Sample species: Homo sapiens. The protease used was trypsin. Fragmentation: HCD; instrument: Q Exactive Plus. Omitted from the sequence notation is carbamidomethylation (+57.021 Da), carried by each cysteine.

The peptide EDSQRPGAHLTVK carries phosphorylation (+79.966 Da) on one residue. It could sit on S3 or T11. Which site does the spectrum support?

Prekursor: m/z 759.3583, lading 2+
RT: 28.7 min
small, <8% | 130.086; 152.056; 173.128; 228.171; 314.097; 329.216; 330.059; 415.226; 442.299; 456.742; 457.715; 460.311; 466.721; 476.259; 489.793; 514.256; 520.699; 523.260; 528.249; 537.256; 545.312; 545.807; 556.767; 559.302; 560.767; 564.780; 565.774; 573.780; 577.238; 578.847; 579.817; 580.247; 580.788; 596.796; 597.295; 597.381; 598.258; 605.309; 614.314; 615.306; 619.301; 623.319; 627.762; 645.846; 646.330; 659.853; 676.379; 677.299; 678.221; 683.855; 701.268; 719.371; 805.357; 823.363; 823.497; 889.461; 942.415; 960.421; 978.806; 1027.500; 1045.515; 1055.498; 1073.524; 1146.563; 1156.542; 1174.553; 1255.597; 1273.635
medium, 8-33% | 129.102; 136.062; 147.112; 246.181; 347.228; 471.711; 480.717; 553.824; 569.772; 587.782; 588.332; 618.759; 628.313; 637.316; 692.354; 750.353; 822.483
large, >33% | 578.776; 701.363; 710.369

A fit to y3 at 347.228, y10(2+) at 553.824 and y8 at 822.483 is obtained with S3 and not with T11. The answer is S3, corresponding to EDS(+79.97)QRPGAHLTVK.

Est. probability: 0.99
Assigned peaks:
129.102	y1-18
130.086	y1-17
147.112	y1
228.171	y2-18
246.181	y2
314.097	b3-98
329.216	y3-18
347.228	y3
442.299	y4-18
460.311	y4
476.259	PGAHL internal
480.717	b9-98(2+)
489.793	y9(2+)
520.699	b9-18(2+)
537.256	b10-98(2+)
545.312	y10-17(2+)
553.824	y10(2+)
577.238	b10-18(2+)
587.782	b11-98(2+)
588.332	y11-98(2+)
598.258	b5-98
627.762	b11-18(2+)
628.313	y11-18(2+)
637.316	y11(2+)
645.846	y12-98(2+)
677.299	b12-18(2+)
678.221	b5-18
710.369	precursor-98(2+)
750.353	precursor-18(2+)
822.483	y8
823.363	b8-98
960.421	b9-98
1174.553	b11-98
1273.635	y11